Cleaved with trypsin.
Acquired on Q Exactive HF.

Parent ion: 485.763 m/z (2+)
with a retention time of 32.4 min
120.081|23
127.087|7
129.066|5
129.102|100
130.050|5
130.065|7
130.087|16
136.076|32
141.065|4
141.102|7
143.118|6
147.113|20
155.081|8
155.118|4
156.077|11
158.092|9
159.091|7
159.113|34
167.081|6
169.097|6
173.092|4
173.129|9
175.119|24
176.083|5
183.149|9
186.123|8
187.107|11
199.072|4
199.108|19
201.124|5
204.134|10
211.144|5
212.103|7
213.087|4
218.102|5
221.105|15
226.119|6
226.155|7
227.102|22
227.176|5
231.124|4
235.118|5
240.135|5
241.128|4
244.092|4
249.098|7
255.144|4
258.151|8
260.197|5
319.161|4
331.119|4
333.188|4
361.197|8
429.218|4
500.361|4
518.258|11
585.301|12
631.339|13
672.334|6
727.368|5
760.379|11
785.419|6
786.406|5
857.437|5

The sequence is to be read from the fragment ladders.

The precursor's neutral mass is 969.511 Da, given m/z 485.763 and charge 2+.

For the y series, read from the C-terminus and start from water plus a proton (19.018):
y1 147.113: +128.095 = K
y2 204.134: +57.021 = G
y3 319.161: +115.027 = D
y5 518.258: +199.097 = a gap that could be A + Q
y6 631.339: +113.081 = L/I
y7 760.379: +129.040 = E
y8 857.437: +97.058 = P
Spacing between the final y ion and MH+: 113.08 = L/I

From these steps alone: LPEL{199.097}DGK. L stands for leucine or isoleucine, which have the same mass.

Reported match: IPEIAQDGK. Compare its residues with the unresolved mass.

AQ accounts for the 199.097 gap (calc. 199.096).
Whole peptide: calculated 969.513 Da, measured 969.511.

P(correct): 0.99
Peak identities:
129.102 → y1-H2O
130.087 → y1-NH3
147.113 → y1
183.149 → a2
186.123 → y2-H2O
187.107 → y2-NH3
204.134 → y2
211.144 → b2
319.161 → y3
429.218 → y8++
518.258 → y5
631.339 → y6
760.379 → y7
857.437 → y8